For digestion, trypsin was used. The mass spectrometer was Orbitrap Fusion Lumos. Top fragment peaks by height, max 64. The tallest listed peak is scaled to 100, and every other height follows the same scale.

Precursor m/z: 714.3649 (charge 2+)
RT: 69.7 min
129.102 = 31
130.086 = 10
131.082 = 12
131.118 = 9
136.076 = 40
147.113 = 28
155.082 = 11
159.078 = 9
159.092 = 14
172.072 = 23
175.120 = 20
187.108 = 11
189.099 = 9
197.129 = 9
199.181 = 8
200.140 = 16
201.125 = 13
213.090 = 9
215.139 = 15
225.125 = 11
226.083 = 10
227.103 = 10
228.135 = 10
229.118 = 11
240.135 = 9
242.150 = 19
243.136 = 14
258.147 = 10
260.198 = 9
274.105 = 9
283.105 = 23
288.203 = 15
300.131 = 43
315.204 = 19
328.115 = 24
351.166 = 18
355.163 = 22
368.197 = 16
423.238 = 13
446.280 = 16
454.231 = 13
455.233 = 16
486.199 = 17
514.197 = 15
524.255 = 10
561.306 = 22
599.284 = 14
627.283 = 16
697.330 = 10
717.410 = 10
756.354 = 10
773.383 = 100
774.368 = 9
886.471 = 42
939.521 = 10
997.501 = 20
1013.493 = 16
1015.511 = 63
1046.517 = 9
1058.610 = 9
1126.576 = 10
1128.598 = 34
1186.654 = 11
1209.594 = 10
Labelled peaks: 129.102 y1-H2O; 130.086 y1-NH3; 147.113 y1; 159.092 W immonium; 172.072 b2; 213.090 internal PD; 215.139 internal IE-CO; 225.125 internal IE-H2O; 242.150 internal QI; 243.136 internal IE; 260.198 y2; 283.105 b3-NH3; 300.131 b3; 328.115 internal PDD; 446.280 y3; 514.197 internal PDDW; 561.306 y4; 627.283 internal PDDWL; 756.354 y6-NH3; 773.383 y6; 886.471 y7; 997.501 y8-H2O; 1015.511 y8; 1128.598 y9
Possible peptides:
1) GNQIELPDDWLK (0.99)
Modified residues: none | Precursor error: +4.2 ppm | Explained intensity: 54% | Bond coverage: 9 of 11 | Specificity: one end was not made by the enzyme